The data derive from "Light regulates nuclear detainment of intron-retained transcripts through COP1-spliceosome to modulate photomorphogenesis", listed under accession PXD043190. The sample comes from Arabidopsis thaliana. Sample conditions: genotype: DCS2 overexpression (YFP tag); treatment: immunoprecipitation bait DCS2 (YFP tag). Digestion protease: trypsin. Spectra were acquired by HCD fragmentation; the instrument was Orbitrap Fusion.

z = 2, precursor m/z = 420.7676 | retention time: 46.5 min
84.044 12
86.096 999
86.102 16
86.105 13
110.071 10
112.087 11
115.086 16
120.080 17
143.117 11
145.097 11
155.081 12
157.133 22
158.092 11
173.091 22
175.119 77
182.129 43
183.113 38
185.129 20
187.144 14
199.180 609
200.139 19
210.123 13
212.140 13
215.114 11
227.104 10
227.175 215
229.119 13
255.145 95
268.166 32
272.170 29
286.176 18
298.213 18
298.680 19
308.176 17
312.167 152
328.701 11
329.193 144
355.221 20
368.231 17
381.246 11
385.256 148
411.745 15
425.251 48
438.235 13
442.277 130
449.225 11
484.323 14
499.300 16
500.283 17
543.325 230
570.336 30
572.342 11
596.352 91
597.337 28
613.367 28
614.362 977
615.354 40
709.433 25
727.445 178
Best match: LLATLGPR
Confidence: 99%
Molecular formula: C38H69N11O10 | Calculated monoisotopic mass: 839.5229 Da | Error: -2.7 ppm | Matched intensity: 87% | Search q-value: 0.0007 | Order not shown by the fragments: none
Fragment ions: 175.119 = y(1)+, 272.170 = y(2)+, 329.193 = y(3)+, 442.277 = y(4)+, 543.325 = y(5)+, 614.362 = y(6)+, 727.445 = y(7)+, 227.175 = b(2)+, 298.213 = b(3)+, 158.092 = y(1)-NH3+, 255.145 = y(2)-NH3+, 312.167 = y(3)-NH3+, 425.251 = y(4)-NH3+, 596.352 = y(6)-H2O+, 597.337 = y(6)-NH3+, 298.680 = y(6)-H2O++, 709.433 = y(7)-H2O+, 355.221 = y(7)-H2O++, 381.246 = b(4)-H2O+, 199.180 = a(2)+, 145.097 = int AT-CO, 155.081 = int GP, 157.133 = int LA-CO, 173.091 = int AT, 185.129 = int LA, 268.166 = int LGP, 286.176 = int LAT, 86.096 = L/I immonium, 112.087 = R-NH3 immonium